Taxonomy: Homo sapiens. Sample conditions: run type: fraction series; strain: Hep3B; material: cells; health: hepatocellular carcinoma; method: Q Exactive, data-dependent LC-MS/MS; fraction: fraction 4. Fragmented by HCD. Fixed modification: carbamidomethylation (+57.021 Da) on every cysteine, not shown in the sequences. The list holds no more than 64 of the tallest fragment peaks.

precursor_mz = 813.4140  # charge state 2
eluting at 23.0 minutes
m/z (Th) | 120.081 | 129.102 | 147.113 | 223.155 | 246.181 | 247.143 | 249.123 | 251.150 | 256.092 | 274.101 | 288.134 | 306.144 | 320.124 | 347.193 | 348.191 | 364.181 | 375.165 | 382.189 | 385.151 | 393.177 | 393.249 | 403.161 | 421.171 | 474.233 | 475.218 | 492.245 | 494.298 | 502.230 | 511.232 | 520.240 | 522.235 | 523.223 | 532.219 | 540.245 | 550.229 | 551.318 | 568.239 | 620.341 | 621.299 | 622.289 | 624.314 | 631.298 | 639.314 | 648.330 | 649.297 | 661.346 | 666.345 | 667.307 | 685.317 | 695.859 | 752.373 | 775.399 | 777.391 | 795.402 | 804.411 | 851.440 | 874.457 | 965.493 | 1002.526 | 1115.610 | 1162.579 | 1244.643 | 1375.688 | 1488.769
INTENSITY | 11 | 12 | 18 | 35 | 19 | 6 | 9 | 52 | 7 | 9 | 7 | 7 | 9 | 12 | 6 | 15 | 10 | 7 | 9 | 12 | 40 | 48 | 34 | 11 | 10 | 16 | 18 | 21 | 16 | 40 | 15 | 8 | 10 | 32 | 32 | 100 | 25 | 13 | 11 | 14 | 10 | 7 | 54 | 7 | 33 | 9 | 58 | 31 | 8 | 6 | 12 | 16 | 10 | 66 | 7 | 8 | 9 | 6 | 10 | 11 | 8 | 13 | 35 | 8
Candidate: HLMEIQVNGGTVAEK - 0.90
Error: -6.7 ppm; Explained intensity: 29%; Bonds covered: 10 of 14; Protein's organism: Homo sapiens; Residues the ladder does not order: G9-V12, A13-E14
Ions assigned:
b2	251.150
a2	223.155
y13	1375.688
internal MEIQ	502.230
y1	147.113
b4	511.232
y8	775.399
b3-H2O	364.181
y12	1244.643
y3	347.193
y1-H2O	129.102
b6	752.373
b8-H2O++	474.233
y11	1115.610
y10	1002.526
b5	624.314
y7	661.346
y9	874.457
b7	851.440
y14	1488.769
b11-H2O	1162.579
precursor-H2O++	804.411
b3	382.189
b8	965.493